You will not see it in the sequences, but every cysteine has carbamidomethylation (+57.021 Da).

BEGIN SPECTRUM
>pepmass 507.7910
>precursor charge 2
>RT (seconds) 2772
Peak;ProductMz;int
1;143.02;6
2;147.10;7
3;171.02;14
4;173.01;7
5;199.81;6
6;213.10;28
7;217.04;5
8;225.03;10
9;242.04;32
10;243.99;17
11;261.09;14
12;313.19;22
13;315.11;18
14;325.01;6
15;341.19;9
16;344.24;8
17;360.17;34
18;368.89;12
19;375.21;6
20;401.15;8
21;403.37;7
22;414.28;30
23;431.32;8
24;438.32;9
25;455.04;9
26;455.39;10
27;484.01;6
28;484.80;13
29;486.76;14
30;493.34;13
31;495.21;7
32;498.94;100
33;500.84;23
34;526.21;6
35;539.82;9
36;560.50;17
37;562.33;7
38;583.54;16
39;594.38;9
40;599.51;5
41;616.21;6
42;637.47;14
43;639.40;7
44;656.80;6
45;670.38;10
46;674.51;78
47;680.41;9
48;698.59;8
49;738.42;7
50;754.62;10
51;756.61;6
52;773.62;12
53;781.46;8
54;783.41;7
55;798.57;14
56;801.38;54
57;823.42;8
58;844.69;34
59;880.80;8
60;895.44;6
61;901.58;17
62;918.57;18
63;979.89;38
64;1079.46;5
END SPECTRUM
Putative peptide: IGAVNTVVNK - 0.99
Formula: C44H79N13O14
Error: -19.2 ppm
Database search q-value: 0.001
Neutral mass: 1013.567 Da
Matched peaks: 498.94: precursor-H2O++, 674.51: y6, 360.17: y3, 844.69: y8, 242.04: b3, 313.19: a4, 560.50: y5, 901.58: y9, 637.47: b7-H2O, 171.02: b2, 261.09: y2, 773.62: y7, 455.39: b5, 754.62: b8, 341.19: b4, 438.32: b5-NH3, 147.10: y1, 143.02: a2

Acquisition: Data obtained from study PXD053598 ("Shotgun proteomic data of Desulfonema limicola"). Origin (species): Desulfonema limicola str. Jadebusen. Conditions of this sample: strain: Jadebusen; material: cells; extract: whole-cell urea/thiourea lysate, tryptic in-solution digest (shotgun). Proteins were proteolysed with trypsin. Tandem mass spectra were obtained on Bruker Daltonics amaZon series. Fragment tolerance: 0.5 m/z.